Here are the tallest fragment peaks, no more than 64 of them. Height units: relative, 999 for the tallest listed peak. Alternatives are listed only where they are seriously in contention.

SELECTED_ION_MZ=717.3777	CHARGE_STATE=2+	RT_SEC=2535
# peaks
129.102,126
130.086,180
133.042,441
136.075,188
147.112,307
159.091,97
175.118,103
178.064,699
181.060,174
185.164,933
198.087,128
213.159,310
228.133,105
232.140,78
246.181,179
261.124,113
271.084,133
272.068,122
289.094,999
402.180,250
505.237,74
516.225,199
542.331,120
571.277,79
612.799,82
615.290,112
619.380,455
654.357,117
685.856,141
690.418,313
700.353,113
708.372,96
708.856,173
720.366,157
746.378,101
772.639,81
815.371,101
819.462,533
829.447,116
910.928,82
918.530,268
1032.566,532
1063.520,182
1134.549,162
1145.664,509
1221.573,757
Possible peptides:
1. C(cam)QLNVEAPYLVK (0.99)
PTMs: carbamidomethylation on C1
Theoretical neutral mass: 1432.7384 Da
Precursor error: +1.7 ppm
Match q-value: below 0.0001
Observed mass: 1432.741 Da
Stretches of unproven order: C1-Q2, P8-L10
Peaks accounted for: 129.102 y1-H2O+; 130.086 y1-NH3+; 133.042 a1+; 136.075 imm Y; 147.112 y1+; 185.164 internal LV-CO; 213.159 internal LV; 228.133 internal LN; 246.181 y2+; 261.124 internal PY; 271.084 b2-H2O+; 272.068 b2-NH3+; 289.094 b2+; 402.180 b3+; 516.225 b4+; 615.290 b5+; 619.380 y5+; 690.418 y6+; 708.372 prec-H2O++; 708.856 prec-NH3++; 815.371 b7+; 819.462 y7+; 918.530 y8+; 1032.566 y9+; 1145.664 y10+

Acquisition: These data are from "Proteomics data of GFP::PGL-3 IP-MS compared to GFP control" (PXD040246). In terms of species, the sample is from Caenorhabditis elegans. Sample details: material: embryos; treatment: heat stress (26 °C); extract: GFP-Trap immunoprecipitation. Digestion protease: trypsin. How were the spectra acquired? On Orbitrap Exploris 480, using HCD.